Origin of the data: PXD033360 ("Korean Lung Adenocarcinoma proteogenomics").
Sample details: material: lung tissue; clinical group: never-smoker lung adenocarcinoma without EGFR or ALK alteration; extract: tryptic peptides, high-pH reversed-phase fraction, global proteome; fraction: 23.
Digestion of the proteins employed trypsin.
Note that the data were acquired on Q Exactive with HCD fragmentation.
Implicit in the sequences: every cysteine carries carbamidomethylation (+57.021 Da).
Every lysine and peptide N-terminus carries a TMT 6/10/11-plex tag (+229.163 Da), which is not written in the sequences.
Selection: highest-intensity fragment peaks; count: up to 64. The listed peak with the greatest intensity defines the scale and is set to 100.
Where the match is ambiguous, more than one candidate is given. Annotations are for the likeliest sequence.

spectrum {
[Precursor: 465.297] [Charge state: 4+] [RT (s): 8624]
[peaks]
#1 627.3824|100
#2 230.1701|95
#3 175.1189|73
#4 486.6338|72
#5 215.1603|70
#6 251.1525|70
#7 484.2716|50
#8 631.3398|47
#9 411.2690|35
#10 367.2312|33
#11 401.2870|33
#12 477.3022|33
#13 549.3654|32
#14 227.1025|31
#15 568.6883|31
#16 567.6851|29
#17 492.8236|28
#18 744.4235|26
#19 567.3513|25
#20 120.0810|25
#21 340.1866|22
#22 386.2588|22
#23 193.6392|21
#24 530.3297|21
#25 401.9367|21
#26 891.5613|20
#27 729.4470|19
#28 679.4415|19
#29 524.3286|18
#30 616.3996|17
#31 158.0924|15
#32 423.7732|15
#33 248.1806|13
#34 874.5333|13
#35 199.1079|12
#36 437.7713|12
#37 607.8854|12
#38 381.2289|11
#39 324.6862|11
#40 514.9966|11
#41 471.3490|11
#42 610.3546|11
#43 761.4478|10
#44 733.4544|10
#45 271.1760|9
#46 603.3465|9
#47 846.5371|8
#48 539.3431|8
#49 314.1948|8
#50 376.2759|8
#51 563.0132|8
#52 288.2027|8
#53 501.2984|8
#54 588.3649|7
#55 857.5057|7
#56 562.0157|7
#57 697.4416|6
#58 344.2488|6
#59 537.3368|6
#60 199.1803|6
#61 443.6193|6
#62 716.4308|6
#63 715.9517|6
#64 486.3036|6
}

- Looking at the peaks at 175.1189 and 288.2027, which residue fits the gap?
  Measured gap 113.0838 versus residue mass 113.0841: a match to leucine or isoleucine (L/I).

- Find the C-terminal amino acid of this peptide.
  Residue: arginine (R).

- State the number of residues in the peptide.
  Its length is 11 residues.

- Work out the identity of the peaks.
  627.3824 [y5] | 230.1701 [whole tag] | 175.1189 [y1] | 486.6338 [b8^3] | 251.1525 [b2^2] | 484.2716 [b2-17] | 631.3398 [b3-17] | 411.2690 [b6^3] | 401.2870 [y3] | 549.3654 [y7^2] | 227.1025 [int. PE] | 492.8236 [y6^2] | 744.4235 [b4-17] | 120.0810 [imm. F] | 340.1866 [int. PEL] | 193.6392 [b1^2] | 530.3297 [y4] | 729.4470 [b8^2] | 679.4415 [y9^2] | 524.3286 [b9^3] | 616.3996 [b6^2] | 158.0924 [y1-17] | 874.5333 [b5] | 199.1079 [int. PE-28] | 437.7713 [b5^2] | 607.8854 [b6-17^2] | 381.2289 [b4^2] | 324.6862 [b3^2] | 471.3490 [int. LK] | 610.3546 [y5-17] | 761.4478 [b4] | 733.4544 [a4] | 271.1760 [y2-17] | 846.5371 [a5] | 314.1948 [y5^2] | 288.2027 [y2] | 501.2984 [b2] | 857.5057 [b5-17] | 697.4416 [int. LKPE] | 443.6193 [b7^3]

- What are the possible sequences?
    RDFLLKPELLR: high, 99%

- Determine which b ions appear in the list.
  b1, b2, b3, b4, b5, b6, b7, b8 and b9.